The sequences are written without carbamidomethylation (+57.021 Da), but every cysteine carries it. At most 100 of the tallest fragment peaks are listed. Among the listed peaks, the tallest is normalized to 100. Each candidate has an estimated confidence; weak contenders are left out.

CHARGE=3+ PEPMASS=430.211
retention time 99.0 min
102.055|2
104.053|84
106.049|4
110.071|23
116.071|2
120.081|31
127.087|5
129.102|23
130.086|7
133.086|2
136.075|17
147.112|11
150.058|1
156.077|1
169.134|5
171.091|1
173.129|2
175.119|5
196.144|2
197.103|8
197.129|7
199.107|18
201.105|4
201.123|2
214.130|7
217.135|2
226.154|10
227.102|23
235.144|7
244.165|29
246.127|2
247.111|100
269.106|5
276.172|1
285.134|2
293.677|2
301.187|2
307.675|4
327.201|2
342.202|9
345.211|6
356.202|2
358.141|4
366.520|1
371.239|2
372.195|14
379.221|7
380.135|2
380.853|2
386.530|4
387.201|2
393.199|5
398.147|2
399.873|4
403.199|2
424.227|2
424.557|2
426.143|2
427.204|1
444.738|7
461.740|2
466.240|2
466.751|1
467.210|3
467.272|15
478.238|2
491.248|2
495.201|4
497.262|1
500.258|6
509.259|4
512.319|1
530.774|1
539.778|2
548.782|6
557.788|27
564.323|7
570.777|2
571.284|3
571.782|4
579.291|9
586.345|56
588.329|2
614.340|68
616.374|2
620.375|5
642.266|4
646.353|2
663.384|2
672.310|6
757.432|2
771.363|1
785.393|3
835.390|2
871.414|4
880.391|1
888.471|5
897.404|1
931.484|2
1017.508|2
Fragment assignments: 147.112 -> y1 +K; 244.165 -> y2 +P; 345.211 -> y3 +T; 620.375 -> y5 +FK; 757.432 -> y6 +H; 379.221 -> y6++; 888.471 -> y7 +M; 444.738 -> y7++; 1017.508 -> y8 +E; 509.259 -> y8++; 557.788 -> y9++ +P; 372.195 -> y9+++; 129.102 -> y1-H2O; 130.086 -> y1-NH3; 226.154 -> y2-H2O; 327.201 -> y3-H2O; 500.258 -> y8-H2O++; 548.782 -> y9-H2O++; 358.141 -> internal-PEM; 380.135 -> internal-EMH-H2O; 398.147 -> internal-EMH; 495.201 -> internal-PEMH; 642.266 -> internal-PEMHF; 102.055 -> E immonium; 104.053 -> M immonium; 110.071 -> H immonium; 120.081 -> F immonium
Potential peptides:
* (carb)-MPEMHFKTPK (0.99)
Molecular formula: C57H89N15O15S2 | Calculated mass: 1287.6104 Da | Cleavages seen: 8 of 9 | Organism: Homo sapiens | Measured neutral mass: 1287.611 Da | Residues whose order the peaks leave open: F6-K7

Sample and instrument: The specimen is from Homo sapiens. The enzyme used for digestion was trypsin. Fragmentation mode: HCD.